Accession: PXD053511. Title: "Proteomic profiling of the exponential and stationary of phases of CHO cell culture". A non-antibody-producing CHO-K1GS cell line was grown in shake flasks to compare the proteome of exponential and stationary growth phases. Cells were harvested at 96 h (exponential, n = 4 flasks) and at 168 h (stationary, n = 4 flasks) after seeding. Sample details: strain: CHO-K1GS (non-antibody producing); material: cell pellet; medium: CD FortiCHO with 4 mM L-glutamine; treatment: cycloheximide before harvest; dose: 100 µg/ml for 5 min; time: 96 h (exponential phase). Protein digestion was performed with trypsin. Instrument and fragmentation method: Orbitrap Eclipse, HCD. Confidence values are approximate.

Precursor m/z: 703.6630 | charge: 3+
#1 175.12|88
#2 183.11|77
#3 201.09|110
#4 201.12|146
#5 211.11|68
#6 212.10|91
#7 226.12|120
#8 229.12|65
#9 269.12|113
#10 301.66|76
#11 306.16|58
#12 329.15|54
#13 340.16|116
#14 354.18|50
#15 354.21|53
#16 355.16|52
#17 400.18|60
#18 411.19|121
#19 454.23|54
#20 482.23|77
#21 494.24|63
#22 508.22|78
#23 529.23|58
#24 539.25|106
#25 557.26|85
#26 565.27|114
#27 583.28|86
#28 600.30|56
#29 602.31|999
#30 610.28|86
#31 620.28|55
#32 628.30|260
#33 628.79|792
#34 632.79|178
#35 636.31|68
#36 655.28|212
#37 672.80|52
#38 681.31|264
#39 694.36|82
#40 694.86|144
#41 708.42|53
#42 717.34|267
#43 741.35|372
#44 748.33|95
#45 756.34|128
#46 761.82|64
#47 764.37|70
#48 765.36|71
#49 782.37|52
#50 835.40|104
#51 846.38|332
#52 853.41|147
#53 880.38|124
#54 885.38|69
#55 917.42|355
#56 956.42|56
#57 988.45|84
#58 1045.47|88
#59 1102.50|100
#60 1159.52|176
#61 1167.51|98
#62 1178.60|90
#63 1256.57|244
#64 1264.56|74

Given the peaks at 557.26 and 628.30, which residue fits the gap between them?
Gap of 71.04 observed, consistent with residue mass 71.04 for alanine (A).

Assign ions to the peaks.
y(1) +R 175.12 | y(2) +M 306.16 | y(5) +PAQ 602.31 | y(5)^2+ 301.66 | y(6) +D 717.34 | y(7) +E 846.38 | y(8) +A 917.42 | y(9) +A 988.45 | y(10) +G 1045.47 | y(11) +G 1102.50 | y(12) +G 1159.52 | y(13) +P 1256.57 | y(13)^2+ 628.79 | y(16)^2+ +PGA 741.35 | b(2) +EV 229.12 | b(6) 557.26 | b(7) +A 628.30 | b(9) +PG 782.37 | b(10) +A 853.41 | y(13)-17^2+ 620.28 | b(2)-18 211.11 | b(4)-18 411.19 | b(5)-18 482.23 | b(6)-18 539.25 | b(7)-18 610.28 | b(10)-18 835.40 | a(2) 201.12 | a(7) 600.30 | int. EA 201.09 | int. PGG 212.10 | int. GAP 226.12 | int. PGGG 269.12 | int. EAAG 329.15 | int. PGGGA 340.16

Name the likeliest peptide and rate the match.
{"EVEAAGAPGAPGGGAAEDPAQMR": 0.99}